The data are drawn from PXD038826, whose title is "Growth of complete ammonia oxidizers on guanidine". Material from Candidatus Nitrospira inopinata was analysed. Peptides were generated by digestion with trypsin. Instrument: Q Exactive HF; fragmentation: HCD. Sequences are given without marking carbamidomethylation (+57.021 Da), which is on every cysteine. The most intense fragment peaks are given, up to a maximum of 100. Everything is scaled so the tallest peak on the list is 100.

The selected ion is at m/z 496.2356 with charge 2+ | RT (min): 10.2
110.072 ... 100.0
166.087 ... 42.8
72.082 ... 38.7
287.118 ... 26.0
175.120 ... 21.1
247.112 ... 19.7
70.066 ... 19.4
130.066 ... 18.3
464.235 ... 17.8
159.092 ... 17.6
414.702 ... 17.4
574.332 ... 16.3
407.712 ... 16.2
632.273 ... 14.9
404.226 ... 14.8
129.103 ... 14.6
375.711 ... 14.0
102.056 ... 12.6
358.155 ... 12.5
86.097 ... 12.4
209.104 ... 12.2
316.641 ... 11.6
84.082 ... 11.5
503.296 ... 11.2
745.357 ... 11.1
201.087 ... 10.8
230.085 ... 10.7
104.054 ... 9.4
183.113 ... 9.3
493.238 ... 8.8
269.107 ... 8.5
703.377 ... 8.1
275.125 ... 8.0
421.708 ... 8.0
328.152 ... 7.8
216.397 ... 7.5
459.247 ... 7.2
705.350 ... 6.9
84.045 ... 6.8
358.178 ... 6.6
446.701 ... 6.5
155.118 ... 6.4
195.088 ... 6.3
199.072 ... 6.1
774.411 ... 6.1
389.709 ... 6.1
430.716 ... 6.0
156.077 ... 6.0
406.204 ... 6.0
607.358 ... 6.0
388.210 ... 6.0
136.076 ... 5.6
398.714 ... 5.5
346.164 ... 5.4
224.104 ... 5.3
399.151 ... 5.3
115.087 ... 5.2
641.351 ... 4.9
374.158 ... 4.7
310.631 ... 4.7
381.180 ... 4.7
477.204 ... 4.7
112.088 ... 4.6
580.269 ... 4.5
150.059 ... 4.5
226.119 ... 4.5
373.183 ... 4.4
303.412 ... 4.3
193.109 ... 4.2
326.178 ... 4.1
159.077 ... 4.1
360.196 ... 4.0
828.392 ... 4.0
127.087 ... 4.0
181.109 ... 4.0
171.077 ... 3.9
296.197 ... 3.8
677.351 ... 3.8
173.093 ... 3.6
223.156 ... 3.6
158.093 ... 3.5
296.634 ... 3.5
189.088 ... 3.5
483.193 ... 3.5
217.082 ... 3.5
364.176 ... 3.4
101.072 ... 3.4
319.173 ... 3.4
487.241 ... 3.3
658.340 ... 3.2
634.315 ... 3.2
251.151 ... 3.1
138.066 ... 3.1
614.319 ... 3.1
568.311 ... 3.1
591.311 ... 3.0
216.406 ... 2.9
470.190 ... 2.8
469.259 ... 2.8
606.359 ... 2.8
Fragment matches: 150.06 y1 +M, 287.12 y2 +H, 358.16 y3 +A, 632.27 y5 +HH, 316.64 y5^2, 745.36 y6 +L, 373.18 y6^2, 446.70 y7^2 +M[Oxidation], 247.11 b2 +VM[Oxidation], 360.20 b3 +L, 634.32 b5 +HH, 705.35 b6 +A, 421.71 b7^2 +H, 269.11 y2-H2O, 477.20 y4-H2O, 828.39 y7-CH4SO, 414.70 y7-CH4SO^2, 183.11 b2-CH4SO, 296.20 b3-CH4SO, 641.35 b6-CH4SO, 464.24 prec-CH4SO^2, 346.16 int HHA, 388.21 int LHH, 459.25 int LHHA, 72.08 immonium V, 86.10 immonium L/I, 104.05 immonium M, 110.07 immonium H
Peptide call: VM[Oxidation]LHHAHM
Assignment confidence: very high, 99%
Alternative assignments: -
PTMs: oxidation on M2
Elemental formula: C42H66N14O10S2
Precursor error: +3.9 ppm
Bond coverage: 6 of 7
Protein's organism: Candidatus Nitrospira
Observed mass: 990.457 Da
Order not fixed by the main ion series: none